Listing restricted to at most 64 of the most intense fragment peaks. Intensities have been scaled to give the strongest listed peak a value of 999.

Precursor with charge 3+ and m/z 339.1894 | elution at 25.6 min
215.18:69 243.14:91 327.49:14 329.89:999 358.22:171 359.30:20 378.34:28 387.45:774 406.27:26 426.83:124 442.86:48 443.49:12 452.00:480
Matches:
* LEDVRVER: 0.90
Mods: none
Calculated mass: 1014.5458 Da
Precursor error: +0.6 ppm
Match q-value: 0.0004
Taxon: Bacteroides thetaiotaomicron
Stretches of unproven order: V4-R8
Ions assigned: 329.89 y5++; 387.45 y6++; 452.00 y7++; 243.14 b2+; 358.22 b3+; 378.34 y6-H2O++; 442.86 y7-H2O++; 215.18 a2+; 359.30 b3+ iso1

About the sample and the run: Sample origin: Bacteroides thetaiotaomicron. Conditions of this sample: strain: 3731. enzyme=trypsin. Instrument used: LTQ Orbitrap Classic. Fragmentation used: CID. Low-resolution MS/MS; allow 0.5 m/z on fragment masses.